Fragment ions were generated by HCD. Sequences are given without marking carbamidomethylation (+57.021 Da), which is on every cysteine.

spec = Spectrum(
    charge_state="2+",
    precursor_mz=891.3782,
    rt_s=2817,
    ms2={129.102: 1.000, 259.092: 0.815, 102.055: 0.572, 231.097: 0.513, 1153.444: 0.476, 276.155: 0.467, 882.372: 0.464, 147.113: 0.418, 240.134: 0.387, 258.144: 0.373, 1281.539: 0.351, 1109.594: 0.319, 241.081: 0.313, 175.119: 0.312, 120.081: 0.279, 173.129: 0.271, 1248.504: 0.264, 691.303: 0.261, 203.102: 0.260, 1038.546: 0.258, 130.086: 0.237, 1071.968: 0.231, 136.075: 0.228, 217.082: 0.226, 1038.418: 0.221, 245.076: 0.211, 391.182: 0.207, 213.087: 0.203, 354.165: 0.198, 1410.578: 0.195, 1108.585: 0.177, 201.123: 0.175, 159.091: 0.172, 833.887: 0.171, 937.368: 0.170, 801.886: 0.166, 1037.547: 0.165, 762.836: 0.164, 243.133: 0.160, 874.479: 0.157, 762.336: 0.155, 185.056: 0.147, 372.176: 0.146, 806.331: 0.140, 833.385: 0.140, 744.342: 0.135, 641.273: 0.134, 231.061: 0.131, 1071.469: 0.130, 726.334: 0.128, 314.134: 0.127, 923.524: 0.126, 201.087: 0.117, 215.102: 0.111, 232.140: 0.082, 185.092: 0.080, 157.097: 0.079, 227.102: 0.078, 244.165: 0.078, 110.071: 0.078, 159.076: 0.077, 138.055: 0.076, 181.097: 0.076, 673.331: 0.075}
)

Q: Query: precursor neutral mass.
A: First m/z − 1.00728, then × 2: 1780.742 Da.

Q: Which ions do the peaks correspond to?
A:
147.113 → y1
276.155 → y2
391.182 → y3
691.303 → y5
806.331 → y6
937.368 → y7
1038.418 → y8
1153.444 → y9
1281.539 → y10
641.273 → y10^2
1410.578 → y11
762.336 → y12^2
259.092 → b2
372.176 → b3
744.342 → b6
129.102 → y1-H2O
130.086 → y1-NH3
258.144 → y2-H2O
241.081 → b2-H2O
354.165 → b3-H2O
726.334 → b6-H2O
102.055 → a1
231.097 → a2
882.372 → p-H2O^2
217.082 → int(DT)
243.133 → int(EL)
245.076 → int(DE)
159.091 → imm W
762.836 → y12^2 13C

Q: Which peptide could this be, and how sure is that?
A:
1. EELEKDTMDNWDEK (confident)

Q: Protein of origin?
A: Zinc finger CCCH domain-containing protein 15 (ZC3H15, Q8WU90), residues 143 to 156.

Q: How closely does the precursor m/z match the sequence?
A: The m/z should be 891.3804 in theory, so the error is -2.4 ppm.

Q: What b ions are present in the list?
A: b2, b3 and b6.

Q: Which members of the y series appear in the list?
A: y1, y2, y3, y5, y6, y7, y8, y9, y10, y11 and y12.